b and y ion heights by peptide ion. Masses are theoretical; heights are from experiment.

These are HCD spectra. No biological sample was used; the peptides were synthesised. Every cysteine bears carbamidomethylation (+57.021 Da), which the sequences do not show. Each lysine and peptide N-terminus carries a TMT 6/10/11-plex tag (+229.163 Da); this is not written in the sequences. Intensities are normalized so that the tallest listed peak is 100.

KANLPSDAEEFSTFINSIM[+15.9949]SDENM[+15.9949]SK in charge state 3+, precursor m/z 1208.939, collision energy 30
1055.067   100.0 = b15(2+)
757.417   97.2 = b10(2+)
830.951   86.1 = b11(2+)
998.525   83.3 = b14(2+)
924.991   73.6 = b13(2+)
592.856   69.4 = b7(2+)
874.467   66.7 = b12(2+)
1155.604   65.3 = b17(2+)
1112.089   62.5 = b16(2+)
1202.523   61.1 = y8
376.276   37.5 = y1
885.592   33.3 = b4
1516.682   33.3 = y11
692.895   30.6 = b9(2+)
1315.607   26.4 = y9
1184.704   25.0 = b7
1402.639   25.0 = y10
853.429   23.6 = y5
463.308   20.8 = y2
724.386   19.4 = y4
968.456   19.4 = y6
1056.495   15.3 = y16(2+)
1285.664   15.3 = b19(2+)
1513.826   13.9 = b10
1255.741   12.5 = b8
1384.784   12.5 = b9
1629.766   12.5 = y12
628.374   11.1 = b8(2+)
610.343   9.7 = y3
1212.147   9.7 = b18(2+)
587.428   8.3 = b1
772.508   8.3 = b3
1660.895   8.3 = b11
443.300   6.9 = b4(2+)
386.758   5.6 = b3(2+)
601.765   5.6 = y8(2+)
758.845   5.6 = y11(2+)
658.307   4.2 = y9(2+)

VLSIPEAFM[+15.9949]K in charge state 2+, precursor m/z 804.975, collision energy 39
529.355   100.0 = b3
329.239   82.0 = b1
442.323   48.0 = b2
642.439   41.0 = b4
376.276   28.0 = y1
967.512   11.0 = y6
868.534   5.0 = b6
939.571   5.0 = b7
523.311   4.0 = y2
741.417   3.0 = y4
484.260   2.0 = y6(2+)
670.380   2.0 = y3
1086.640   2.0 = b8
1167.628   1.0 = y8

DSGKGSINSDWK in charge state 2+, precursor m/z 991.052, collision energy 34
991.541   100.0 = y6
562.355   14.0 = y2
818.957   9.0 = y11(2+)
376.276   4.0 = y1
1419.748   4.0 = b10
710.378   3.0 = b10(2+)
345.197   2.0 = b1
775.441   2.0 = y10(2+)
846.509   1.0 = b4
878.457   1.0 = y5

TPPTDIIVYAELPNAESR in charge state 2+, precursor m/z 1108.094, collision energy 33
942.989   100.0 = y17(2+)
331.218   83.0 = b1
741.398   30.0 = b5
786.410   23.0 = y7
1149.553   23.0 = y10
1474.790   22.0 = y13
1248.622   21.0 = y11
673.326   18.0 = y6
986.490   17.0 = y9
1361.706   16.0 = y12
1884.970   15.0 = y17
262.151   11.0 = y2
854.482   10.0 = b6
967.566   9.0 = b7
1066.635   8.0 = b8
175.119   7.0 = y1
915.453   7.0 = y8
1429.778   7.0 = b11
1229.698   5.0 = b9
1300.735   4.0 = b10
1542.862   4.0 = b12
1589.817   4.0 = y14
1787.917   4.0 = y16
626.371   3.0 = b4
391.194   2.0 = y3
462.231   2.0 = y4

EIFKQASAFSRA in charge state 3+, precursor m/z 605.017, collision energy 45
359.213   100.0 = b1
472.297   46.0 = b2
631.879   38.0 = b7(2+)
488.815   35.0 = b4(2+)
552.845   32.0 = b5(2+)
588.363   26.0 = b6(2+)
638.326   21.0 = y6
619.365   20.0 = b3
667.398   17.0 = b8(2+)
709.363   14.0 = y7
837.421   13.0 = y8
480.257   11.0 = y4
333.188   9.0 = y3
551.294   9.0 = y5
246.156   8.0 = y2
727.919   7.0 = y11(2+)
597.843   6.0 = y9(2+)
784.448   6.0 = b10(2+)
671.377   5.0 = y10(2+)
740.932   2.0 = b9(2+)

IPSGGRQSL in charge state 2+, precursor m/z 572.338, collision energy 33
343.254   100.0 = b1
801.421   98.0 = y8
399.245   17.0 = b6(2+)
506.790   5.0 = b8(2+)
219.134   4.0 = y2
401.214   4.0 = y8(2+)
463.274   4.0 = b7(2+)
527.339   3.0 = b3
584.361   3.0 = b4
704.369   3.0 = y7
132.102   2.0 = y1
347.193   2.0 = y3
617.337   2.0 = y6
641.382   2.0 = b5

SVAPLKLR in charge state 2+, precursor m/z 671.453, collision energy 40
175.119   100.0 = y1
317.202   60.4 = b1
416.271   47.2 = b2
487.308   45.3 = b3
855.598   34.0 = y5
926.635   28.3 = y6
1025.703   24.5 = y7
527.855   18.9 = b6(2+)
288.203   13.2 = y2
645.461   9.4 = y3

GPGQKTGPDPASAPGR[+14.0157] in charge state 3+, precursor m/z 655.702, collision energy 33
648.869   100.0 = b9(2+)
669.368   47.0 = y7
514.319   4.0 = b6(2+)
542.829   4.0 = b7(2+)
811.949   3.0 = b13(2+)
172.108   2.0 = y3(2+)
189.135   2.0 = y1
287.192   2.0 = b1
463.795   2.0 = b5(2+)
776.430   2.0 = b12(2+)
839.957   2.0 = y15(2+)
888.986   2.0 = b15(2+)
343.209   1.0 = y3
732.914   1.0 = b11(2+)
881.448   1.0 = y9